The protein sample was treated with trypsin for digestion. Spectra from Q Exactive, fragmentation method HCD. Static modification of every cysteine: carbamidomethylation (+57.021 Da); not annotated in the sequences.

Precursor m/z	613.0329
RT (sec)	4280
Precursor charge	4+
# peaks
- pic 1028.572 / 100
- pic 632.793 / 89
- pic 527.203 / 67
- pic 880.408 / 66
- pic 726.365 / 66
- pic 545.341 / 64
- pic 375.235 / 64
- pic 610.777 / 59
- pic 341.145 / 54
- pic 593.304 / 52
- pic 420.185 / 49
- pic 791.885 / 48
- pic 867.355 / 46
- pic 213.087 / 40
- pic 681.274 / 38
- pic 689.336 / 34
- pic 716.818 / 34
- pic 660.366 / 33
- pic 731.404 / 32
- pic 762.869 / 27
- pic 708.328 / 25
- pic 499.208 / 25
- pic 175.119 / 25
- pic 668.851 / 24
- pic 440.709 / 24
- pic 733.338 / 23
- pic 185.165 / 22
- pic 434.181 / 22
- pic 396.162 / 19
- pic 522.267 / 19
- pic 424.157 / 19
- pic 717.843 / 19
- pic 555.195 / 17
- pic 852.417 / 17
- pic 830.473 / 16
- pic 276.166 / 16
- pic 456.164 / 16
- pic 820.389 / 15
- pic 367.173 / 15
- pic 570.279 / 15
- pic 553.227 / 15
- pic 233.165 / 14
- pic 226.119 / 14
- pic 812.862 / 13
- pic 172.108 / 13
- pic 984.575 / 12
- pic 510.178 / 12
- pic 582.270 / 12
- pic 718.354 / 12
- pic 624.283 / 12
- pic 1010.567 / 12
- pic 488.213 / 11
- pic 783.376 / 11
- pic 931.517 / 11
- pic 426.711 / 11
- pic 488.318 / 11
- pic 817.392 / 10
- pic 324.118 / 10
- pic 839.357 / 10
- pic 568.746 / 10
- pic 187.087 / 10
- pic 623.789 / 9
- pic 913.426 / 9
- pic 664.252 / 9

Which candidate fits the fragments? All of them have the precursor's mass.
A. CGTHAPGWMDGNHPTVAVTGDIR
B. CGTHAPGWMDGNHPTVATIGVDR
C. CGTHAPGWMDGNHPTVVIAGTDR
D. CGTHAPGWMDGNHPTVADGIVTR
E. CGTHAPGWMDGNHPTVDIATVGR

Best fit: D

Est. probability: 0.99
Labelled peaks: 175.119 [y1], 226.119 [int. APG], 276.166 [y2], 341.145 [b7^2], 367.173 [int. GTHA], 375.235 [y3], 424.157 [int. DGNH], 434.181 [b8^2], 456.164 [b4], 488.318 [y4], 499.208 [a5], 527.203 [b5], 545.341 [y5], 660.366 [y6], 668.851 [y13^2], 681.274 [b7], 726.365 [y14^2], 731.404 [y7], 783.376 [y15-NH3^2], 791.885 [y15^2], 830.473 [y8], 839.357 [a8], 867.355 [b8], 913.426 [y17^2], 931.517 [y9], 1010.567 [y10-H2O], 1028.572 [y10]